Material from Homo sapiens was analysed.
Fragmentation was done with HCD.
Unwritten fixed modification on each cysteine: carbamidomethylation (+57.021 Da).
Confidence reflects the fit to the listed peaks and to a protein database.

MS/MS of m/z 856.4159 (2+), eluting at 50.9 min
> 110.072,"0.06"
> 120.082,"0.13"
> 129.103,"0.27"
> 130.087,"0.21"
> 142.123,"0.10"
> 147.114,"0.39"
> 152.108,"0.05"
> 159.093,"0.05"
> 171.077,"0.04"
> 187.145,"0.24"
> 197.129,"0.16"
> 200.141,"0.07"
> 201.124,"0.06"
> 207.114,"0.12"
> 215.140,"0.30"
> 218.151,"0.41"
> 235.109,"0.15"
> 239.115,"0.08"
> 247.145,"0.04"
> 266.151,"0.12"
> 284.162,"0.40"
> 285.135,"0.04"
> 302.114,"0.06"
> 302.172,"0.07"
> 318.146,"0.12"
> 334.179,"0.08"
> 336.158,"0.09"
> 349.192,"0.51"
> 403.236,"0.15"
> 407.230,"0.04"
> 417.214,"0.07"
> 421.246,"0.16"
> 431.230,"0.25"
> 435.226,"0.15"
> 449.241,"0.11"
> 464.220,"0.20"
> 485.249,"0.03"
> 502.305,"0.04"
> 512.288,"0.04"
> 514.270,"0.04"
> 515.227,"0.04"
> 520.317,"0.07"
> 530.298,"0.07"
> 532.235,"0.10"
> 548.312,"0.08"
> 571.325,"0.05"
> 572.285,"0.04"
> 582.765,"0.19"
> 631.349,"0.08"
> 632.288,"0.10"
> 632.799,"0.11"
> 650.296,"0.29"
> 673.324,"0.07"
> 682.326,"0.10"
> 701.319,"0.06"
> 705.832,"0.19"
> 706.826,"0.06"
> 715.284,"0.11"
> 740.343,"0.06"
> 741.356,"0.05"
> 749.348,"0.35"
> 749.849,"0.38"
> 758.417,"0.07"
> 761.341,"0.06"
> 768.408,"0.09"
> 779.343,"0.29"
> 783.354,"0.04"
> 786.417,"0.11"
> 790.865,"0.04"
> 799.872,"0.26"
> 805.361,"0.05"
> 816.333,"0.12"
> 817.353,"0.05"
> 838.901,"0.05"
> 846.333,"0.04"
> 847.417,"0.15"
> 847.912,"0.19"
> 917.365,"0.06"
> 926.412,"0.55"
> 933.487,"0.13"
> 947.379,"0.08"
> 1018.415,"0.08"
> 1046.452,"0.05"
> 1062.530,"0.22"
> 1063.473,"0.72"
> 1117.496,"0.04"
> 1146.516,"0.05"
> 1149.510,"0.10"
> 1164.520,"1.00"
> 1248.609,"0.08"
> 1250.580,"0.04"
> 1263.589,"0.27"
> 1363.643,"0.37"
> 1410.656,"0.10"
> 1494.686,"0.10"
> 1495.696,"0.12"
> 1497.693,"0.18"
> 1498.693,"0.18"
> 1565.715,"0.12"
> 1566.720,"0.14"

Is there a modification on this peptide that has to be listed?
No, nothing to report.

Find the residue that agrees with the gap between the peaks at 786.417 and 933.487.
The difference is 147.070, which corresponds to phenylalanine (F), residue mass 147.068.

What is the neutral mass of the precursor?
M = (m/z − 1.00728) × 2 = 1710.817 Da.

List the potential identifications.
1. LTSFVTHFEWDMAK, 0.99

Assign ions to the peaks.
147.114 -> y1, 218.151 -> y2, 349.192 -> y3, 464.220 -> y4, 650.296 -> y5, 779.343 -> y6, 926.412 -> y7, 1063.473 -> y8, 532.235 -> y8²⁺, 1164.520 -> y9, 582.765 -> y9²⁺, 1263.589 -> y10, 1410.656 -> y11, 705.832 -> y11²⁺, 1497.693 -> y12, 749.348 -> y12²⁺, 799.872 -> y13²⁺, 215.140 -> b2, 302.172 -> b3, 449.241 -> b4, 548.312 -> b5, 786.417 -> b7, 933.487 -> b8, 1062.530 -> b9, 1248.609 -> b10, 1363.643 -> b11, 682.326 -> b11²⁺, 1494.686 -> b12, 1565.715 -> b13, 129.103 -> y1-H2O, 130.087 -> y1-NH3, 200.141 -> y2-H2O, 201.124 -> y2-NH3, 1046.452 -> y8-NH3, 1146.516 -> y9-H2O, 740.343 -> y12-H2O²⁺, 790.865 -> y13-H2O²⁺, 197.129 -> b2-H2O, 284.162 -> b3-H2O, 431.230 -> b4-H2O, 530.298 -> b5-H2O, 631.349 -> b6-H2O, 768.408 -> b7-H2O, 673.324 -> b11-H2O²⁺, 187.145 -> a2, 421.246 -> a4, 520.317 -> a5, 847.417 -> parent-H2O²⁺, 207.114 -> int SF-CO, 235.109 -> int SF, 239.115 -> int TH, 247.145 -> int FV, 285.135 -> int HF, 302.114 -> int WD, 318.146 -> int TSF-H2O, 334.179 -> int SFV, 336.158 -> int TSF, 435.226 -> int TSFV, 485.249 -> int FVTH, 515.227 -> int THFE, 110.072 -> immonium H, 120.082 -> immonium F, 159.093 -> immonium W, 749.849 -> y12²⁺ M+1, 847.912 -> parent-H2O²⁺ M+1, 1495.696 -> b12 M+1, 1498.693 -> y12 M+1, 1566.720 -> b13 M+1

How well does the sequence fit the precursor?
Since the calculated m/z is 856.4111, the error works out to +5.6 ppm.

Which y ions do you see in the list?
y1, y2, y3, y4, y5, y6, y7, y8, y9, y10, y11, y12 and y13.